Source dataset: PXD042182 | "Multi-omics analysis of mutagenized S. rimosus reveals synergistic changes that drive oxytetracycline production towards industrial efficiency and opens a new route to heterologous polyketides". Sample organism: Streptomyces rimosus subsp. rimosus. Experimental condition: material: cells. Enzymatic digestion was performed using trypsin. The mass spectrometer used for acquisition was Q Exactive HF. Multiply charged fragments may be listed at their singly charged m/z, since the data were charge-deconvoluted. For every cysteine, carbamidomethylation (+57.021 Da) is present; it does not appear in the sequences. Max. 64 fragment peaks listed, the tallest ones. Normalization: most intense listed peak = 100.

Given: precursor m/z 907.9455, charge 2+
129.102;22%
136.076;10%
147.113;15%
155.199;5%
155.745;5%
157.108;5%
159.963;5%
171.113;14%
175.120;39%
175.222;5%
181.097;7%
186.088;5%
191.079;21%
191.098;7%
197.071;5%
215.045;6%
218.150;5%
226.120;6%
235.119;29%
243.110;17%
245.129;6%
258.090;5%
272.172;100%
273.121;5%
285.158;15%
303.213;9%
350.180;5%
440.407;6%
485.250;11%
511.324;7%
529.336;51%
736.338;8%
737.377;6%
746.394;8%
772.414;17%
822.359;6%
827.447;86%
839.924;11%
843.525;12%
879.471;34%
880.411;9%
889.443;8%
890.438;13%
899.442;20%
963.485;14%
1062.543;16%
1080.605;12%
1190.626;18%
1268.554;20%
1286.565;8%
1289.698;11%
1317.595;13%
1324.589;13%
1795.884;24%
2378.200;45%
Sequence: HPCVGDLTYGADPTLAK
Confidence in the match: strong
PTMs: only the fixed ones; Cleavages seen: 6 of 16; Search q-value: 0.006; From protein: Pseudouridine synthase (rluD, A0ABY3Z9T3); Location: 250-266; Species: Streptomyces rimosus
Fragment matches: 147.113 is y1 +K | 218.150 is y2 +A | 529.336 is y5 +PTL | 772.414 is y8 +GAD | 235.119 is b2 +HP | 880.411 is b8 | 1286.565 is b12 | 129.102 is y1-H2O | 511.324 is y5-H2O | 1268.554 is b12-H2O | 899.442 is precursor-NH3++ | 136.076 is Imm-Y